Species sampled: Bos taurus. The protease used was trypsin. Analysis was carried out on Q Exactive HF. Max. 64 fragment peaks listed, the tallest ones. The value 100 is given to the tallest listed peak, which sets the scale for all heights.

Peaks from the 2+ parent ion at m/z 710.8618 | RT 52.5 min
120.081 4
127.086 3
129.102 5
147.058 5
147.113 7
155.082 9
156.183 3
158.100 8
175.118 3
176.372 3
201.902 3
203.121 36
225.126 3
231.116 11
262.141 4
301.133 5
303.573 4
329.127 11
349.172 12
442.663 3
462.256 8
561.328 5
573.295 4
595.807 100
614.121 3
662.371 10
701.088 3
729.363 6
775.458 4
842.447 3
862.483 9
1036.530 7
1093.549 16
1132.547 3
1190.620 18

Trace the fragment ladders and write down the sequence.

From precursor m/z 710.8618 and charge 2+, the neutral mass comes to 1419.709 Da.

For the y series, read from the C-terminus and start from water plus a proton (19.018):
y1 147.113: +128.095 = K
y2 262.141: +115.028 = D
y3 349.172: +87.031 = S
y4 462.256: +113.084 = L/I
y5 561.328: +99.072 = V
y6 662.371: +101.043 = T
y7 775.458: +113.087 = L/I
y8 862.483: +87.025 = S
y9 1036.530: +174.047 = C(+71.04)
y10 1093.549: +57.019 = G
y11 1190.620: +97.071 = P
Remainder from the last y ion to MH+: 230.10 = a gap, perhaps E + T, or M + V

So far the sequence reads [230.10]PGC[Propionamide]SLTVLSDK, with masses in place of the unread parts. Each L may be isoleucine.

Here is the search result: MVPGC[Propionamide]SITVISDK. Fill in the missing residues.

230.10 = MV (calculated 230.109)
Its calculated mass is 1419.710 Da, and the precursor gives 1419.709.

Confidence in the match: 0.99
Fragment ions: 127.09 [int(PG-CO)], 129.10 [y1-H2O], 147.11 [y1], 155.08 [int(PG)], 203.12 [a2], 231.12 [b2], 262.14 [y2], 329.13 [int(PGC[Propionamide])], 349.17 [y3], 462.26 [y4], 561.33 [y5], 595.81 [y11++], 662.37 [y6], 775.46 [y7], 862.48 [y8], 1036.53 [y9], 1093.55 [y10], 1190.62 [y11]